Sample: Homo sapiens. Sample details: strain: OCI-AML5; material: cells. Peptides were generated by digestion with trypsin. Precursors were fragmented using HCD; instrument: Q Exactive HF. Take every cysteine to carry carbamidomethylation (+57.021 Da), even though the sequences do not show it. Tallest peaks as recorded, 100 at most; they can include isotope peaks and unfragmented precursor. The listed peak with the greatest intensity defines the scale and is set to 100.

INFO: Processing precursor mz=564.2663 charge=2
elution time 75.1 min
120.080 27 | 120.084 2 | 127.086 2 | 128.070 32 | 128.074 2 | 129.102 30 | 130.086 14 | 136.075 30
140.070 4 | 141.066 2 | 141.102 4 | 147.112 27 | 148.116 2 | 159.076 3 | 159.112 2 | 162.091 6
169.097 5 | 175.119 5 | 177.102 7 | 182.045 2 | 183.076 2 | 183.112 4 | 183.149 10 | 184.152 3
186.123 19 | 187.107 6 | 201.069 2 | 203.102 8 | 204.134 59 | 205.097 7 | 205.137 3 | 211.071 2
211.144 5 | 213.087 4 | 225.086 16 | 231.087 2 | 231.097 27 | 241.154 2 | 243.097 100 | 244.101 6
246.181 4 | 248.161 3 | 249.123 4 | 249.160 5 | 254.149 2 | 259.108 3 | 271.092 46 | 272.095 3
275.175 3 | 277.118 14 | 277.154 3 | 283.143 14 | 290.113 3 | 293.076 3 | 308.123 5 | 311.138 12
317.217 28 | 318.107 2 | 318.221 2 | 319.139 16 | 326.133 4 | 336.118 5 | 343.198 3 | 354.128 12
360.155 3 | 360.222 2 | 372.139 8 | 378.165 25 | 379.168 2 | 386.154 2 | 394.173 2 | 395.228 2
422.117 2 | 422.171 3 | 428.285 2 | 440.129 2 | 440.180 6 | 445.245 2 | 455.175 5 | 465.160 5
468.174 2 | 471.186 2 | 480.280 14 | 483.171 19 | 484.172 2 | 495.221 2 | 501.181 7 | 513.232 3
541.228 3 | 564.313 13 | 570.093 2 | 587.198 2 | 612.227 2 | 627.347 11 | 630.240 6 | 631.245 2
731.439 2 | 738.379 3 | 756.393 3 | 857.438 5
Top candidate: [Delta:H(2)C(2)]-DETEFYLGK 0.90
Intensity explained: 72%
Bond coverage: 7 of 8
Protein match: Large ribosomal subunit protein eL33 (RPL35A, P18077)
Observed mass: 1126.518 Da
Stretches of unproven order: D1-E2
Ions assigned: 147.112 y1 | 204.134 y2 | 317.217 y3 | 480.280 y4 | 627.347 y5 | 756.393 y6 | 857.438 y7 | 271.092 b2 | 372.139 b3 | 501.181 b4 | 129.102 y1-18 | 130.086 y1-17 | 186.123 y2-18 | 187.107 y2-17 | 738.379 y6-18 | 354.128 b3-18 | 483.171 b4-18 | 630.240 b5-18 | 243.097 a2 | 203.102 internal ET-28 | 213.087 internal ET-18 | 231.097 internal ET | 249.123 internal EF-28 | 249.160 internal YL-28 | 259.108 internal EF-18 | 277.118 internal EF | 277.154 internal YL | 283.143 internal FY-28 | 311.138 internal FY | 360.155 internal TEF-18 | 378.165 internal TEF | 422.171 internal EFY-18 | 440.180 internal EFY | 541.228 internal TEFY | 120.080 imm F | 136.075 imm Y | 148.116 y1 13C | 205.137 y2 13C | 244.101 a2 13C | 272.095 b2 13C | 318.221 y3 13C | 379.168 internal TEF 13C | 484.172 b4-18 13C | 631.245 b5-18 13C